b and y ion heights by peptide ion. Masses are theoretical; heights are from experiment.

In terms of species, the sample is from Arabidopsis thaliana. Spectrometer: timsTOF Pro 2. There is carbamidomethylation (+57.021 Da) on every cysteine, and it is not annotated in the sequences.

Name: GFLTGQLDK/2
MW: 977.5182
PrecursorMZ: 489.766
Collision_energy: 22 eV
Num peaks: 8
318.181 58 b3
375.224 56 y3
419.229 84 b4
503.282 62 y4
560.304 42 y5
661.352 100 y6
774.436 34 y7
832.420 15 b8

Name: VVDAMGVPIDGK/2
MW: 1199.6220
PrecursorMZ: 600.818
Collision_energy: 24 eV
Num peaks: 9
516.249 100 b5
529.298 80 y5
573.270 68 b6
672.339 81 b7
685.388 74 y7
816.428 96 y8
882.475 53 b9
887.466 9 y9
1002.492 76 y10

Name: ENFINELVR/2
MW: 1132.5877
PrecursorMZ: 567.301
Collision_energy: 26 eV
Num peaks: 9
244.093 49 b2
274.187 59 y2
387.271 39 y3
391.161 35 b3
516.314 41 y4
630.357 100 y5
743.441 30 y6
890.509 32 y7
1004.552 46 y8

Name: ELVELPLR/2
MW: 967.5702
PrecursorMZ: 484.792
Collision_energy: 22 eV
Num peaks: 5
385.256 54 y3
471.245 100 b4
498.340 69 y4
627.382 57 y5
726.451 93 y6